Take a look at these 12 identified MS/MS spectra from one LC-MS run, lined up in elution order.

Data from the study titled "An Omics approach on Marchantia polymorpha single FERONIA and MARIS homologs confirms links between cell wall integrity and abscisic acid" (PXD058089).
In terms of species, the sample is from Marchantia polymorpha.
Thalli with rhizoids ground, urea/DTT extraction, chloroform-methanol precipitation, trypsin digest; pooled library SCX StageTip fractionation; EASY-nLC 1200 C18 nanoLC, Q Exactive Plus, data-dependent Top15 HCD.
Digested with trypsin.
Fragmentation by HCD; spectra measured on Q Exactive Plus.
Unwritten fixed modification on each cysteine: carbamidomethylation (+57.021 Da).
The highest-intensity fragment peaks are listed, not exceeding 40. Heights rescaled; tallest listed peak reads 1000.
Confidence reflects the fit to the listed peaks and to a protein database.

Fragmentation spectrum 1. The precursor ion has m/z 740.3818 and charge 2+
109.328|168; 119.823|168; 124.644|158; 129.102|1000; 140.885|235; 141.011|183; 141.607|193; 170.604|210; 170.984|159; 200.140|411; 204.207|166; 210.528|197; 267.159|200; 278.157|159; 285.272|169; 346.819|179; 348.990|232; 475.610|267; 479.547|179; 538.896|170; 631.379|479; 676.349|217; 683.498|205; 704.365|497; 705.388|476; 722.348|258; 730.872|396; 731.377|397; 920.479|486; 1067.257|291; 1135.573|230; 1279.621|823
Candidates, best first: {"AKGSSQSQASSVVSR at M+1": "90%"}
Assigned peaks:
109.328|168 <none>; 119.823|168 <none>; 124.644|158 <none>; 129.102|1000 <none>; 140.885|235 <none>; 141.011|183 <none>; 141.607|193 <none>; 170.604|210 <none>; 170.984|159 <none>; 200.140|411 <b2>; 204.207|166 <none>; 210.528|197 <none>; 267.159|200 <none>; 278.157|159 <none>; 285.272|169 <none>; 346.819|179 <none>; 348.990|232 <none>; 475.610|267 <none>; 479.547|179 <none>; 538.896|170 <none>; 631.379|479 <none>; 676.349|217 <none>; 683.498|205 <none>; 704.365|497 <y14++>; 705.388|476 <y7>; 722.348|258 <none>; 730.872|396 <p-H2O++>; 731.377|397 <p-NH3++>; 920.479|486 <y9>; 1067.257|291 <none>; 1135.573|230 <y11>; 1279.621|823 <y13>

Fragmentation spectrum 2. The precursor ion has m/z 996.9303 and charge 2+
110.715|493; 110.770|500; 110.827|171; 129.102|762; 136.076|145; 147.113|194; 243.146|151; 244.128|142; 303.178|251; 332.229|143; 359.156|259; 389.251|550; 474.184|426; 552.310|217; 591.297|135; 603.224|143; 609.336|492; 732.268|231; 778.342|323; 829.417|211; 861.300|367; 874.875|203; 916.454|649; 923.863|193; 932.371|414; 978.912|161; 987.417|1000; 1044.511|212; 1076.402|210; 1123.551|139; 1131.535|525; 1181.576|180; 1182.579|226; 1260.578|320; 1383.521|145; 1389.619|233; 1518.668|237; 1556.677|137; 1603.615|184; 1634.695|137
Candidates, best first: {"KDDDEEESQSGYGYGGKK at M+1": "99%"}
From protein: Uncharacterized protein (AXG93_1998s1250, A0A176VPV7)
Residues: 209-226
Taxon: Marchantia polymorpha
Assigned peaks:
110.715|493 <none>; 110.770|500 <none>; 110.827|171 <none>; 129.102|762 <y1-H2O>; 136.076|145 <immonium Y>; 147.113|194 <y1>; 243.146|151 <GGK internal>; 244.128|142 <b2>; 303.178|251 <none>; 332.229|143 <y3>; 359.156|259 <b3>; 389.251|550 <y4>; 474.184|426 <b4>; 552.310|217 <y5>; 591.297|135 <none>; 603.224|143 <b5>; 609.336|492 <y6>; 732.268|231 <b6>; 778.342|323 <none>; 829.417|211 <y8>; 861.300|367 <b7>; 874.875|203 <y16++>; 916.454|649 <y9>; 923.863|193 <y17-NH3++>; 932.371|414 <y17++>; 978.912|161 <none>; 987.417|1000 <p-H2O++>; 1044.511|212 <y10>; 1076.402|210 <b9>; 1123.551|139 <none>; 1131.535|525 <y11>; 1181.576|180 <none>; 1182.579|226 <none>; 1260.578|320 <y12>; 1383.521|145 <b12>; 1389.619|233 <y13>; 1518.668|237 <y14>; 1556.677|137 <none>; 1603.615|184 <b14>; 1634.695|137 <none>

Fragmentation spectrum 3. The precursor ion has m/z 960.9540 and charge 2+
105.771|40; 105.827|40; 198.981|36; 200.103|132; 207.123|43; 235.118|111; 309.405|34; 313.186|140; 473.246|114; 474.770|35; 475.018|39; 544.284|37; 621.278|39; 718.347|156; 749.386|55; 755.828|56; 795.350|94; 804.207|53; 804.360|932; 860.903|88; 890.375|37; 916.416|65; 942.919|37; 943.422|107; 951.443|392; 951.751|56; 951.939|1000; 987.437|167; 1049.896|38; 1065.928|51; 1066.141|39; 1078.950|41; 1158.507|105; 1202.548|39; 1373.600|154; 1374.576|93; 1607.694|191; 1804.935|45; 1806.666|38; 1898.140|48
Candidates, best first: {"QAIPHSQGNPGDSSAPSGGR at M+1": "90%"}
Assigned peaks:
105.771|40 <none>; 105.827|40 <none>; 198.981|36 <none>; 200.103|132 <b2>; 207.123|43 <PH-CO internal>; 235.118|111 <PH internal>; 309.405|34 <none>; 313.186|140 <b3>; 473.246|114 <y5>; 474.770|35 <none>; 475.018|39 <none>; 544.284|37 <y6>; 621.278|39 <none>; 718.347|156 <y8>; 749.386|55 <none>; 755.828|56 <y16++>; 795.350|94 <y17-H2O++>; 804.207|53 <none>; 804.360|932 <y17++>; 860.903|88 <y18++>; 890.375|37 <none>; 916.416|65 <b9-NH3>; 942.919|37 <none>; 943.422|107 <none>; 951.443|392 <p-H2O++>; 951.751|56 <none>; 951.939|1000 <p-NH3++>; 987.437|167 <y11>; 1049.896|38 <none>; 1065.928|51 <none>; 1066.141|39 <none>; 1078.950|41 <none>; 1158.507|105 <y13>; 1202.548|39 <b12>; 1373.600|154 <y15>; 1374.576|93 <none>; 1607.694|191 <y17>; 1804.935|45 <none>; 1806.666|38 <none>; 1898.140|48 <none>

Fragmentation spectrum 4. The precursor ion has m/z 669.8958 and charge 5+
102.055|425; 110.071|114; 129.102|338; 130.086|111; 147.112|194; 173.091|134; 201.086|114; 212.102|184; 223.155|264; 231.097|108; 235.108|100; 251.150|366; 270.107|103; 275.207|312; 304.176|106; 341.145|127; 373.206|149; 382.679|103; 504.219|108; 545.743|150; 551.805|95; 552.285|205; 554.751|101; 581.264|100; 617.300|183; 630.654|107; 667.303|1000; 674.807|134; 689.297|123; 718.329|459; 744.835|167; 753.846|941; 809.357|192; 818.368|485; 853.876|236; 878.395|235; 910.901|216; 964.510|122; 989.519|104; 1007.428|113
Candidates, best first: {"HIATEDPNETADTENAEASDDEDEIKNDKK at M+1": "98%"}
From protein: Endoplasmin homolog (AXG93_4324s1130, A0A176VZX9)
Residues: 484-513
Taxon: Marchantia polymorpha
Assigned peaks:
102.055|425 <immonium E>; 110.071|114 <immonium H>; 129.102|338 <y1-H2O>; 130.086|111 <y1-NH3>; 147.112|194 <y1>; 173.091|134 <AT internal>; 201.086|114 <AE internal>; 212.102|184 <PN internal>; 223.155|264 <a2>; 231.097|108 <TE internal>; 235.108|100 <none>; 251.150|366 <b2>; 270.107|103 <none>; 275.207|312 <y2>; 304.176|106 <b3-H2O>; 341.145|127 <PNE internal>; 373.206|149 <y3-NH3>; 382.679|103 <b7++>; 504.219|108 <b9++>; 545.743|150 <b10-H2O++>; 551.805|95 <none>; 552.285|205 <b5>; 554.751|101 <b10++>; 581.264|100 <b11-H2O++>; 617.300|183 <y10++>; 630.654|107 <none>; 667.303|1000 <b6>; 674.807|134 <y11++>; 689.297|123 <b13-H2O++>; 718.329|459 <y12++>; 744.835|167 <y13-H2O++>; 753.846|941 <y13++>; 809.357|192 <y14-H2O++>; 818.368|485 <y14++>; 853.876|236 <y15++>; 878.395|235 <b8>; 910.901|216 <y16++>; 964.510|122 <none>; 989.519|104 <y8>; 1007.428|113 <b9>

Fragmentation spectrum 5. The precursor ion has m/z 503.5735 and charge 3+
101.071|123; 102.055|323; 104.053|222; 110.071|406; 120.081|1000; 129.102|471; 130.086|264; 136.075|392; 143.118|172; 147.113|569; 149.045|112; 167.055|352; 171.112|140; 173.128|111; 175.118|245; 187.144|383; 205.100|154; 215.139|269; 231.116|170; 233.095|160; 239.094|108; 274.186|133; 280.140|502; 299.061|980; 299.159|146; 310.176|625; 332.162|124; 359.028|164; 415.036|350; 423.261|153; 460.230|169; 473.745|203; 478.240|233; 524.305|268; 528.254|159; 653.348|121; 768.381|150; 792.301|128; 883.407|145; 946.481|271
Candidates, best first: {"AAHPTFDDETIYK at M+1": "99%"}
Assigned peaks:
101.071|123 <none>; 102.055|323 <immonium E>; 104.053|222 <none>; 110.071|406 <immonium H>; 120.081|1000 <immonium F>; 129.102|471 <y1-H2O>; 130.086|264 <y1-NH3>; 136.075|392 <immonium Y>; 143.118|172 <none>; 147.113|569 <y1>; 149.045|112 <none>; 167.055|352 <none>; 171.112|140 <none>; 173.128|111 <none>; 175.118|245 <none>; 187.144|383 <TI-CO internal>; 205.100|154 <none>; 215.139|269 <TI internal>; 231.116|170 <none>; 233.095|160 <none>; 239.094|108 <none>; 274.186|133 <none>; 280.140|502 <b3>; 299.061|980 <none>; 299.159|146 <none>; 310.176|625 <y2>; 332.162|124 <none>; 359.028|164 <none>; 415.036|350 <none>; 423.261|153 <y3>; 460.230|169 <b5-H2O>; 473.745|203 <none>; 478.240|233 <b5>; 524.305|268 <y4>; 528.254|159 <none>; 653.348|121 <y5>; 768.381|150 <y6>; 792.301|128 <none>; 883.407|145 <y7>; 946.481|271 <none>

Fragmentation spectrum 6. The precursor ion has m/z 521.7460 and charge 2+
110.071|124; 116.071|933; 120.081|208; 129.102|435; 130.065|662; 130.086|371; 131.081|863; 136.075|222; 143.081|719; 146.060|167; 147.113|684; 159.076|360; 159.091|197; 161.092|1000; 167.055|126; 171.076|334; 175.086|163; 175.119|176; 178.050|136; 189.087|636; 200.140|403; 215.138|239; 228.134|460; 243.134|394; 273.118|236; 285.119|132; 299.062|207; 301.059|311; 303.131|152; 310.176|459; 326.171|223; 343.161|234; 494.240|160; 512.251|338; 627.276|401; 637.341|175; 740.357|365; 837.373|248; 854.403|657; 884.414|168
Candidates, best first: {"SANLEW[+31.9898]YK": "85%"}
Assigned peaks:
110.071|124 <none>; 116.071|933 <none>; 120.081|208 <none>; 129.102|435 <y1-H2O>; 130.065|662 <none>; 130.086|371 <y1-NH3>; 131.081|863 <a2>; 136.075|222 <immonium Y>; 143.081|719 <none>; 146.060|167 <none>; 147.113|684 <y1>; 159.076|360 <b2>; 159.091|197 <immonium W>; 161.092|1000 <none>; 167.055|126 <none>; 171.076|334 <none>; 175.086|163 <none>; 175.119|176 <none>; 178.050|136 <none>; 189.087|636 <none>; 200.140|403 <none>; 215.138|239 <none>; 228.134|460 <none>; 243.134|394 <none>; 273.118|236 <b3>; 285.119|132 <none>; 299.062|207 <none>; 301.059|311 <none>; 303.131|152 <none>; 310.176|459 <y2>; 326.171|223 <none>; 343.161|234 <none>; 494.240|160 <none>; 512.251|338 <none>; 627.276|401 <none>; 637.341|175 <none>; 740.357|365 <none>; 837.373|248 <none>; 854.403|657 <none>; 884.414|168 <y6>

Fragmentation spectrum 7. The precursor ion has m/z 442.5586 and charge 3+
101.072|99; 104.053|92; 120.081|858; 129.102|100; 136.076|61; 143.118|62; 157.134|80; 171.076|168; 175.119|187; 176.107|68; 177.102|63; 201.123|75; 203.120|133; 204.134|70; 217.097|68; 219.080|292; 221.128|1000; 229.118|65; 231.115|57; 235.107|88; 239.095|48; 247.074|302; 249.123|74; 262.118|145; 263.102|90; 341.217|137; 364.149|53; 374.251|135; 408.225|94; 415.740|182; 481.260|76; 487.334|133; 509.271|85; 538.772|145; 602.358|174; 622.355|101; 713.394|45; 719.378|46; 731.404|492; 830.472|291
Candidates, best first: {"TFDMVEDIAKR at M+1": "99%"}
Assigned peaks:
101.072|99 <none>; 104.053|92 <immonium M>; 120.081|858 <immonium F>; 129.102|100 <none>; 136.076|61 <none>; 143.118|62 <none>; 157.134|80 <none>; 171.076|168 <none>; 175.119|187 <y1>; 176.107|68 <none>; 177.102|63 <none>; 201.123|75 <VE-CO internal>; 203.120|133 <none>; 204.134|70 <none>; 217.097|68 <none>; 219.080|292 <DM-CO internal>; 221.128|1000 <a2>; 229.118|65 <VE internal>; 231.115|57 <b2-H2O>; 235.107|88 <FD-CO internal>; 239.095|48 <none>; 247.074|302 <DM internal>; 249.123|74 <b2>; 262.118|145 <none>; 263.102|90 <FD internal>; 341.217|137 <none>; 364.149|53 <b3>; 374.251|135 <y3>; 408.225|94 <none>; 415.740|182 <y7++>; 481.260|76 <y8++>; 487.334|133 <y4>; 509.271|85 <none>; 538.772|145 <y9++>; 602.358|174 <y5>; 622.355|101 <none>; 713.394|45 <y6-H2O>; 719.378|46 <none>; 731.404|492 <y6>; 830.472|291 <y7>

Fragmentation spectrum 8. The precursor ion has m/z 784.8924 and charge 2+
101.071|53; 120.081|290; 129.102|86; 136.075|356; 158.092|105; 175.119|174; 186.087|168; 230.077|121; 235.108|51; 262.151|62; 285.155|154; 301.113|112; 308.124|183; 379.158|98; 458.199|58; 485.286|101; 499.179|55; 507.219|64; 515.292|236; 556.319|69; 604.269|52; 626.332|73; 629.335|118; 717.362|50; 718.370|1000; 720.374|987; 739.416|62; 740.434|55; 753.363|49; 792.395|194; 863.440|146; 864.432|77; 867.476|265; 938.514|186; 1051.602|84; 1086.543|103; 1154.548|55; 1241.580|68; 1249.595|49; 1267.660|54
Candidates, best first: {"NDASELAGALSHGVAR at M+1": "90%"}
From protein: RNA helicase (AXG93_2121s1020, A0A176WBH0)
Residues: 371-386
Taxon: Marchantia polymorpha
Assigned peaks:
101.071|53 <none>; 120.081|290 <none>; 129.102|86 <none>; 136.075|356 <none>; 158.092|105 <y1-NH3>; 175.119|174 <y1>; 186.087|168 <none>; 230.077|121 <b2>; 235.108|51 <none>; 262.151|62 <none>; 285.155|154 <none>; 301.113|112 <b3>; 308.124|183 <none>; 379.158|98 <none>; 458.199|58 <none>; 485.286|101 <none>; 499.179|55 <b5-H2O>; 507.219|64 <none>; 515.292|236 <none>; 556.319|69 <none>; 604.269|52 <none>; 626.332|73 <y6>; 629.335|118 <none>; 717.362|50 <none>; 718.370|1000 <y15-H2O++>; 720.374|987 <none>; 739.416|62 <y7>; 740.434|55 <none>; 753.363|49 <none>; 792.395|194 <none>; 863.440|146 <none>; 864.432|77 <none>; 867.476|265 <y9>; 938.514|186 <y10>; 1051.602|84 <y11>; 1086.543|103 <none>; 1154.548|55 <none>; 1241.580|68 <none>; 1249.595|49 <none>; 1267.660|54 <y13>

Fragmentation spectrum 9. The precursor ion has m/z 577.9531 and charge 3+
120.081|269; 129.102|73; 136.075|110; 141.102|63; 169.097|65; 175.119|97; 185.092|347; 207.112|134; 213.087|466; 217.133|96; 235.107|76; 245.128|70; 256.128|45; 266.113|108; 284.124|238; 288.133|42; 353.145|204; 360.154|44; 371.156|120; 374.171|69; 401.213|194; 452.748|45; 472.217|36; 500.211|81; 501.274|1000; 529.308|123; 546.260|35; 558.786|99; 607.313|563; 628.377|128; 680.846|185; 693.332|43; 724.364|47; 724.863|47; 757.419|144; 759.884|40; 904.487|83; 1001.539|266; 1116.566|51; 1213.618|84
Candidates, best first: {"DPASFPDPFEVKPER at M+1": "99%"}
From protein: Cytochrome P450 (AXG93_4689s1550, A0A176WKJ1)
Residues: 412-426
Taxon: Marchantia polymorpha
Assigned peaks:
120.081|269 <immonium F>; 129.102|73 <none>; 136.075|110 <none>; 141.102|63 <PA-CO internal>; 169.097|65 <PA internal>; 175.119|97 <y1>; 185.092|347 <a2>; 207.112|134 <SF-CO internal>; 213.087|466 <b2>; 217.133|96 <FP-CO internal>; 235.107|76 <SF internal>; 245.128|70 <FP internal>; 256.128|45 <a3>; 266.113|108 <b3-H2O>; 284.124|238 <b3>; 288.133|42 <none>; 353.145|204 <b4-H2O>; 360.154|44 <FPD internal>; 371.156|120 <b4>; 374.171|69 <PFE internal>; 401.213|194 <y3>; 452.748|45 <y7++>; 472.217|36 <none>; 500.211|81 <b5-H2O>; 501.274|1000 <y8++>; 529.308|123 <y4>; 546.260|35 <none>; 558.786|99 <y9++>; 607.313|563 <y10++>; 628.377|128 <y5>; 680.846|185 <y11++>; 693.332|43 <none>; 724.364|47 <y12++>; 724.863|47 <y12++ isotope>; 757.419|144 <y6>; 759.884|40 <y13++>; 904.487|83 <y7>; 1001.539|266 <y8>; 1116.566|51 <y9>; 1213.618|84 <y10>

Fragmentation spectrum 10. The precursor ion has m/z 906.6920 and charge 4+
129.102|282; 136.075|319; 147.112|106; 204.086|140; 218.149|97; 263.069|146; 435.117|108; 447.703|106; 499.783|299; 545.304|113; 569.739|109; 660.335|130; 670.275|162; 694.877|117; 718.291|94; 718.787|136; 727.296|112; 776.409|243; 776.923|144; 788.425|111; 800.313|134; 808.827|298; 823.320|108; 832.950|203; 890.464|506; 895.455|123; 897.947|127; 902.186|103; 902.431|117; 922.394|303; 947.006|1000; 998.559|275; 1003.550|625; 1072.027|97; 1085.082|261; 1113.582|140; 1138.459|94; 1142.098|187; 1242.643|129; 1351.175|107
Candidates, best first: {"M[+15.9949]DGDKPYVTDNSNYIIDLYFKDPIKDANAAAK at M+2": "99%"}
From protein: ribose-5-phosphate isomerase (AXG93_855s1030, A0A176VWL8)
Residues: 239-270
Taxon: Marchantia polymorpha
Assigned peaks:
129.102|282 <y1-H2O>; 136.075|319 <immonium Y>; 147.112|106 <y1>; 204.086|140 <none>; 218.149|97 <y2>; 263.069|146 <b2>; 435.117|108 <b4>; 447.703|106 <none>; 499.783|299 <y10++>; 545.304|113 <y6>; 569.739|109 <b10++>; 660.335|130 <y7>; 670.275|162 <b12++>; 694.877|117 <y13++>; 718.291|94 <b13-H2O++>; 718.787|136 <b13-NH3++>; 727.296|112 <b13++>; 776.409|243 <y14++>; 776.923|144 <none>; 788.425|111 <y8>; 800.313|134 <b14-NH3++>; 808.827|298 <b14++>; 823.320|108 <b7>; 832.950|203 <y15++>; 890.464|506 <y16++>; 895.455|123 <none>; 897.947|127 <none>; 902.186|103 <none>; 902.431|117 <none>; 922.394|303 <b8>; 947.006|1000 <y17++>; 998.559|275 <y10>; 1003.550|625 <y18++>; 1072.027|97 <none>; 1085.082|261 <y19++>; 1113.582|140 <y11>; 1138.459|94 <b10>; 1142.098|187 <y20++>; 1242.643|129 <y22++>; 1351.175|107 <none>

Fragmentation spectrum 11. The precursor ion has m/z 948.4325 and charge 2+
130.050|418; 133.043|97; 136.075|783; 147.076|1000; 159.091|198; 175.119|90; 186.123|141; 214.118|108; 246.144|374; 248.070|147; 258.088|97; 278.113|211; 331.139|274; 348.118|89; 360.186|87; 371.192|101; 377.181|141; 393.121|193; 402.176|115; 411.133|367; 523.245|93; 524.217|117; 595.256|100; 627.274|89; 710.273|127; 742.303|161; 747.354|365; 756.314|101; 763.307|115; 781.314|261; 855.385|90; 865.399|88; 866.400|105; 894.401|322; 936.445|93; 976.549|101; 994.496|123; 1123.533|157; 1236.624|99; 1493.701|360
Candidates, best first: {"CSYLADAIIDSYYNVQ at M+1": "99%"}
Assigned peaks:
130.050|418 <y1-NH3>; 133.043|97 <a1>; 136.075|783 <immonium Y>; 147.076|1000 <y1>; 159.091|198 <none>; 175.119|90 <none>; 186.123|141 <NV-CO internal>; 214.118|108 <NV internal>; 246.144|374 <y2>; 248.070|147 <b2>; 258.088|97 <none>; 278.113|211 <YN internal>; 331.139|274 <none>; 348.118|89 <none>; 360.186|87 <y3>; 371.192|101 <LADA internal>; 377.181|141 <YNV internal>; 393.121|193 <b3-H2O>; 402.176|115 <none>; 411.133|367 <b3>; 523.245|93 <y4>; 524.217|117 <b4>; 595.256|100 <b5>; 627.274|89 <none>; 710.273|127 <b6>; 742.303|161 <none>; 747.354|365 <none>; 756.314|101 <y6-NH3>; 763.307|115 <b7-H2O>; 781.314|261 <b7>; 855.385|90 <none>; 865.399|88 <none>; 866.400|105 <none>; 894.401|322 <b8>; 936.445|93 <none>; 976.549|101 <none>; 994.496|123 <none>; 1123.533|157 <none>; 1236.624|99 <none>; 1493.701|360 <none>

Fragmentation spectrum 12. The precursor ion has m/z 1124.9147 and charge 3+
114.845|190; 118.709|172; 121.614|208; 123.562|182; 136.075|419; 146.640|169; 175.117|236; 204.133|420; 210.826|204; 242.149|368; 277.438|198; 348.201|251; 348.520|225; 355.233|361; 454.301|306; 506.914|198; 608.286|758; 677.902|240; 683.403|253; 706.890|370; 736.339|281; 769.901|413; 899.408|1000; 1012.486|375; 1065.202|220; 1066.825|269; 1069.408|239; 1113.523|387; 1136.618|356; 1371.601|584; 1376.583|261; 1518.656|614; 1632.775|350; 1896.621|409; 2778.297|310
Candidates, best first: {"QLLVQTPGLGEYISGAILFEETLYQSTTDGK at M+1": "90%"}
From protein: Fructose-bisphosphate aldolase (AXG93_4542s1060, A0A176W271)
Residues: 100-130
Taxon: Marchantia polymorpha
Assigned peaks:
114.845|190 <none>; 118.709|172 <none>; 121.614|208 <none>; 123.562|182 <none>; 136.075|419 <immonium Y>; 146.640|169 <none>; 175.117|236 <none>; 204.133|420 <y2>; 210.826|204 <none>; 242.149|368 <b2>; 277.438|198 <none>; 348.201|251 <none>; 348.520|225 <none>; 355.233|361 <b3>; 454.301|306 <b4>; 506.914|198 <none>; 608.286|758 <y6>; 677.902|240 <none>; 683.403|253 <b6>; 706.890|370 <none>; 736.339|281 <y7>; 769.901|413 <none>; 899.408|1000 <y8>; 1012.486|375 <y9>; 1065.202|220 <none>; 1066.825|269 <none>; 1069.408|239 <none>; 1113.523|387 <y10>; 1136.618|356 <b11>; 1371.601|584 <y12>; 1376.583|261 <none>; 1518.656|614 <y13>; 1632.775|350 <none>; 1896.621|409 <none>; 2778.297|310 <none>